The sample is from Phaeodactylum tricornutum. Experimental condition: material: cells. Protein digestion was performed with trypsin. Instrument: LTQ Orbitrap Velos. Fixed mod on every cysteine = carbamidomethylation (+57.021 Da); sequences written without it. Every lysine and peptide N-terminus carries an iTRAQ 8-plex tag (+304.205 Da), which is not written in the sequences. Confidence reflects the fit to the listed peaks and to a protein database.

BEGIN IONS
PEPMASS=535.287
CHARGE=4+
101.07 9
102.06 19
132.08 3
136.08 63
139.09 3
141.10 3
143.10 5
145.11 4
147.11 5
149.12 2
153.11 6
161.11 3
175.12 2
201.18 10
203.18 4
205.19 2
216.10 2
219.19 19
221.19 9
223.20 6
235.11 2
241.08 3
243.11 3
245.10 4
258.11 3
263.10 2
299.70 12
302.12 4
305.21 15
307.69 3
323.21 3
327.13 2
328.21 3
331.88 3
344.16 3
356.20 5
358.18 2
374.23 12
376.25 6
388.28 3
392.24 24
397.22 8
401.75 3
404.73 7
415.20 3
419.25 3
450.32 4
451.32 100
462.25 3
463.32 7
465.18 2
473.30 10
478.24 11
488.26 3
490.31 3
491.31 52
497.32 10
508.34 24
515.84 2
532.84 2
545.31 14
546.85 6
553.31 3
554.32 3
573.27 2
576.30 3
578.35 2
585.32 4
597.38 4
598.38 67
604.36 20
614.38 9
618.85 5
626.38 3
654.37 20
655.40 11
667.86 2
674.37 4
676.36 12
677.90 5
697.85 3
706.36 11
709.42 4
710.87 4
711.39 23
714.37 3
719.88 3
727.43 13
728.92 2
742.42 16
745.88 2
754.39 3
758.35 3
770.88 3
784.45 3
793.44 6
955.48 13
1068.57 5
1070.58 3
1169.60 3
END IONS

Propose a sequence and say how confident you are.
SVYGPM[Oxidation]LTNQEFK
Certainty: 99%
Also possible: none close

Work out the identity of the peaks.
101.07  imm. Q
102.06  imm. E
136.08  imm. Y
216.10  internal TN
243.11  internal NQ
245.10  internal PM[Oxidation]
258.11  internal QE
299.70  y2++
302.12  internal GPM[Oxidation]
305.21  cleaved tag
344.16  internal TNQ
358.18  internal PM[Oxidation]L
392.24  b1
415.20  internal GPM[Oxidation]L
451.32  y1
463.32  a2
465.18  internal YGPM[Oxidation]
473.30  b2-H2O
491.31  b2
573.27  internal PM[Oxidation]LTN
598.38  y2
626.38  a3
654.37  b3
709.42  y3-H2O
711.39  b4
714.37  y9++
727.43  y3
955.48  b6
1068.57  b7
1070.58  y6
1169.60  b8

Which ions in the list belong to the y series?
y1, y2, y3, y6 and y9.